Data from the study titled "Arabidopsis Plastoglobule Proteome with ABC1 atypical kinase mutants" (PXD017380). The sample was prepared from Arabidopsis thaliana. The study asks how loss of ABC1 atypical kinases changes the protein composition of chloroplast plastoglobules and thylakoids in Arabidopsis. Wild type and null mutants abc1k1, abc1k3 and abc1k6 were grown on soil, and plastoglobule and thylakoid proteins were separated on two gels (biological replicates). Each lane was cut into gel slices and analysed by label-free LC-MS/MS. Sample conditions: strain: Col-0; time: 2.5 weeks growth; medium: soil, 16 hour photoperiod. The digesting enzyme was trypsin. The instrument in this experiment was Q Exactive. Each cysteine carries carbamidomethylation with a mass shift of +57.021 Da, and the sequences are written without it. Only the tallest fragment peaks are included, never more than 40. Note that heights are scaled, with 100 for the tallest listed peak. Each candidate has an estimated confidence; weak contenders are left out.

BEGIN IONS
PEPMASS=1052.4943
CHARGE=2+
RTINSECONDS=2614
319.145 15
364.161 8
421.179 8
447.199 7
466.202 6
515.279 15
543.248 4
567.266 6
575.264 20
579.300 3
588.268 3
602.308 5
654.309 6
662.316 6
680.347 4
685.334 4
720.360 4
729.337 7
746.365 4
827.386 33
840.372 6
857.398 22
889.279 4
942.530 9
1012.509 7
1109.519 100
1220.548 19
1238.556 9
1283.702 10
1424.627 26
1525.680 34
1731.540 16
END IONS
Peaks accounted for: y4 = 567.266, y6 = 827.386, y9 = 1109.519, y10 = 1238.556, y11 = 1424.627, y12 = 1525.680, b3 = 319.145, b4 = 466.202, b5 = 579.300, b6 = 680.347, y3-NH3 = 364.161, y10-H2O = 1220.548, internal QPYW = 575.264, internal PGQPYW = 729.337
Top hit: GNFFLTWEPGQPYWQPH (firm)
Theoretical neutral mass: 2102.9639 Da
Error: +4.8 ppm
Backbone bonds with an ion: 8 of 16
Observed mass: 2102.974 Da
Peptide ends: one end was not made by the enzyme
Stretches of unproven order: G1-F3, P9-Q11, P12-Y13, W14-H17